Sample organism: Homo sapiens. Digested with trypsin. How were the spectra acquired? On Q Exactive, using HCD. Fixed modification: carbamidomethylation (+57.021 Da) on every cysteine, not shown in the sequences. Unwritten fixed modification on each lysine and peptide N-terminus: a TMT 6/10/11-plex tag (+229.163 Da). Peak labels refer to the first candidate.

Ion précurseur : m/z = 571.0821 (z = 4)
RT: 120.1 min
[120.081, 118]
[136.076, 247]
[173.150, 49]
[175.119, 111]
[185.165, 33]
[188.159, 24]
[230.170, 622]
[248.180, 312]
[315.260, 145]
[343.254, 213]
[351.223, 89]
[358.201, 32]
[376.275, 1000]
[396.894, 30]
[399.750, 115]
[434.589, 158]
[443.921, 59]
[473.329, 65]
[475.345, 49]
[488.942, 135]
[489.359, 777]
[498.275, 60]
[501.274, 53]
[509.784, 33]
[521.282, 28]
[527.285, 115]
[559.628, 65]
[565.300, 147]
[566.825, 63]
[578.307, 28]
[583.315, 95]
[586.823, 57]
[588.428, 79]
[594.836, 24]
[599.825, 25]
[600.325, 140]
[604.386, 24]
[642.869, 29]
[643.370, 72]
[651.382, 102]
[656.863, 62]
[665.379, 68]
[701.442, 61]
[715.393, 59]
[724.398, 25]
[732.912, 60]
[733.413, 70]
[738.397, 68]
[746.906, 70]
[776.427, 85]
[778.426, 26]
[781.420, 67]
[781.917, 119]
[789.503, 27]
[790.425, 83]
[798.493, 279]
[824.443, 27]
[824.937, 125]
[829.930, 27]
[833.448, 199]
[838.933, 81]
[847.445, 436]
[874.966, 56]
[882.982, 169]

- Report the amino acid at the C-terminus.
  Lysine (K).

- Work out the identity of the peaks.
  376.275 y1, 489.359 y2, 588.428 y3, 789.503 y5, 715.393 b4, 358.201 b4 2+, 509.784 b6 2+, 665.379 b9 2+, 443.921 b9 3+, 746.906 b10 2+, 498.275 b10 3+, 790.425 b11 2+, 527.285 b11 3+, 847.445 b12 2+, 565.300 b12 3+, 501.274 b6-NH3 2+, 599.825 b8-H2O 2+, 600.325 b8-NH3 2+, 656.863 b9-NH3 2+, 738.397 b10-NH3 2+, 781.420 b11-H2O 2+, 781.917 b11-NH3 2+, 838.933 b12-NH3 2+, 566.825 precursor-NH3 4+, 120.081 F immonium, 136.076 Y immonium, 230.170 intact tag

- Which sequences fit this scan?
  AREEFRPTIYSNVIK
Confidence: 99%
Alternatives: none in contention

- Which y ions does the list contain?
  y1, y2, y3 and y5.